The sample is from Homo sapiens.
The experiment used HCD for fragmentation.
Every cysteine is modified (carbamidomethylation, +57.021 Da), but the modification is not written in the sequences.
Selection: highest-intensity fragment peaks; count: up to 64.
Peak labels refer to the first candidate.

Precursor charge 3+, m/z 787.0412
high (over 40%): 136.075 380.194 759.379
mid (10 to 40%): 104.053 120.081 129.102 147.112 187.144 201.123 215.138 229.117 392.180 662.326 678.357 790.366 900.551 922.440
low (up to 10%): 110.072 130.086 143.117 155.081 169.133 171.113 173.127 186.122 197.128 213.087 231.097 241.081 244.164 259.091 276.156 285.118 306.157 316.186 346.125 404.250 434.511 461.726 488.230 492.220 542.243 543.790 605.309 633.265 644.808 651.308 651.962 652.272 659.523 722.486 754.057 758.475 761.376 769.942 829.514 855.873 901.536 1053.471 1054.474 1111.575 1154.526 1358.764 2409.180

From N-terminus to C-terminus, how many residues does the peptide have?
22 residues long.

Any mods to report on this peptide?
Nope.

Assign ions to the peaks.
104.053,imm. M
136.075,imm. Y
143.117,internal GI-CO
155.081,internal PG
171.113,internal GI
201.123,a(2)
229.117,b(2)
306.157,y(2)
380.194,y(7)++
392.180,b(3)
461.726,y(8)++
492.220,y(4)
605.309,y(5)
662.326,y(6)
759.379,y(7)
790.366,b(7)
922.440,y(8)
1053.471,y(9)
1054.474,y(9) 13C
1154.526,y(10)

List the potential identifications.
DLYANNVLSGGTTMYPGIADRM, probability 99%

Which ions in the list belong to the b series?
b2, b3 and b7.

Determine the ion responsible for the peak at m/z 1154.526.
Ion y(10) is the peak at m/z 1154.526: the last 10 residues (TMYPGIADRM), charge 1+.

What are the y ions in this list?
y2, y4, y5, y6, y7, y8, y9 and y10.

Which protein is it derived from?
Actin, aortic smooth muscle (ACTA2, P62736), residues 294 to 315 (shared; other genes: 2).